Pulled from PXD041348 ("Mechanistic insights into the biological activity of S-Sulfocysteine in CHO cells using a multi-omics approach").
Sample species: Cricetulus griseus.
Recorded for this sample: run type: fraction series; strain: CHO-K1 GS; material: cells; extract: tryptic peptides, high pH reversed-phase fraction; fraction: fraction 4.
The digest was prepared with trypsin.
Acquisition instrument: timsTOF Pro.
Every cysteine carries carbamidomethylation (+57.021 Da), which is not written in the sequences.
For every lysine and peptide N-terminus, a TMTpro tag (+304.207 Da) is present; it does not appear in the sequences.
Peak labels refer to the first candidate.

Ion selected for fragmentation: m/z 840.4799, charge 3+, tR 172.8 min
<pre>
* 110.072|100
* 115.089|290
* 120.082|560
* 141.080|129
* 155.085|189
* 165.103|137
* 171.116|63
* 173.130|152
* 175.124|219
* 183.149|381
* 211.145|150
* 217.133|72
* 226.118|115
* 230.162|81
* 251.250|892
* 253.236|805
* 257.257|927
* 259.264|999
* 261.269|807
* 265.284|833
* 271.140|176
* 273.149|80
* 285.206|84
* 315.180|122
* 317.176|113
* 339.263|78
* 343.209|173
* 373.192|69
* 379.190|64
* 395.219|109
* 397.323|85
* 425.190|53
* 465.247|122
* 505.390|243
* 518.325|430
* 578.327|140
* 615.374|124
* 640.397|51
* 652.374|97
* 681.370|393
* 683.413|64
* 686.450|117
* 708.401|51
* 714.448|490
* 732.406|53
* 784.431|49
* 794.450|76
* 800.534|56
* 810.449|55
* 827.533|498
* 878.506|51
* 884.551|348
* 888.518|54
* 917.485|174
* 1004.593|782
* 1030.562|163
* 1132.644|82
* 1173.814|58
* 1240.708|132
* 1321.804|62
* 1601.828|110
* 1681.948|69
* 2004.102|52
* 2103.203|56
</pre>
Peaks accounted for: 681.370 = y5+ | 794.450 = y6+ | 1004.593 = y8+ | 1132.644 = y9+ | 518.325 = b2+ | 615.374 = b3+ | 714.448 = b4+ | 827.533 = b5+ | 884.551 = b6+ | 1240.708 = b9+ | 686.450 = a4+ | 683.413 = internal PILPYV | 120.082 = F immonium
Proposed sequence: VNPVLGPQMFQPILPYVFR
Chance of being right: 99%
PTMs: only the fixed ones
Elemental formula: C115[13C]7H188N26[15N]2O27S
Intensity explained: 28%
Bonds covered: 10 of 18
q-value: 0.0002
Neutral mass: 2518.418 Da